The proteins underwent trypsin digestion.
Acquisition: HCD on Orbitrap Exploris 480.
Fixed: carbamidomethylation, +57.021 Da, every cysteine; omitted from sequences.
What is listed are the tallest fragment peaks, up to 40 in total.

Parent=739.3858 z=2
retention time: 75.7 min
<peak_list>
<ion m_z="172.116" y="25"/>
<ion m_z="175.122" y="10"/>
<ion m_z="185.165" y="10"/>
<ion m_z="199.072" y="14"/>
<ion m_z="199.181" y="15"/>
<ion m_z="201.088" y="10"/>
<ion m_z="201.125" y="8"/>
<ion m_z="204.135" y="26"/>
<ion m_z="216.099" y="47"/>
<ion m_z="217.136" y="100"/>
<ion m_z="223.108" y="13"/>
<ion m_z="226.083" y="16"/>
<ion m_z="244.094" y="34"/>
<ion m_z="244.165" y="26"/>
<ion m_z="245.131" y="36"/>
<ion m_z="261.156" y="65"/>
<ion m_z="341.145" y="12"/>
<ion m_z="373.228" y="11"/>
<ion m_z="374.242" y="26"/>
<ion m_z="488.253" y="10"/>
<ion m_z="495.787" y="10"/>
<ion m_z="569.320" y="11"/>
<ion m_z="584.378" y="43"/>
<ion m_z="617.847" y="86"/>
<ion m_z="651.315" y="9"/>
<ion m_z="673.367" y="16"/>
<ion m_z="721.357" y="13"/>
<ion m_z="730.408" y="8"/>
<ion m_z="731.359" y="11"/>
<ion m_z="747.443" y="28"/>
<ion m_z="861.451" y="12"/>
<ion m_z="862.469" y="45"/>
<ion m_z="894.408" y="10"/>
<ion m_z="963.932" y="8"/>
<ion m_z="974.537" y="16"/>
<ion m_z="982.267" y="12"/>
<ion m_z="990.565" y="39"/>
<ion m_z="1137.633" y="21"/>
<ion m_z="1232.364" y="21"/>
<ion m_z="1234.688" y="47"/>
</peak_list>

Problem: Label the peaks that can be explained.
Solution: y2 at 204.135 | a2 at 216.099 | internal PF-28 at 217.136 | b2-18 at 226.083 | b2 at 244.094 | internal PF at 245.131 | y3 at 261.156 | b3 at 341.145 | internal PFK at 373.228 | y4 at 374.242 | internal PFKD at 488.253 | y9(2+) at 495.787 | y10(2+) at 569.320 | y6 at 584.378 | y11(2+) at 617.847 | internal PFKDY at 651.315 | y12-18(2+) at 673.367 | y7 at 747.443 | y8 at 862.469 | b7 at 894.408 | y9 at 990.565 | y10 at 1137.633 | y11 at 1234.688

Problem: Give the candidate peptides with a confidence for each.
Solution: NEPFKDYPLLGGK
ID confidence: 99%

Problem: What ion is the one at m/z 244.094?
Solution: m/z: 244.094 | Ion: b2 | Description: the first 2 residues (NE), charge 1+

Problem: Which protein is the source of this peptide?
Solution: Phosphatidylinositol transfer protein N-terminal domain-containing protein (A0A8R1WIL8), residues 44 to 56.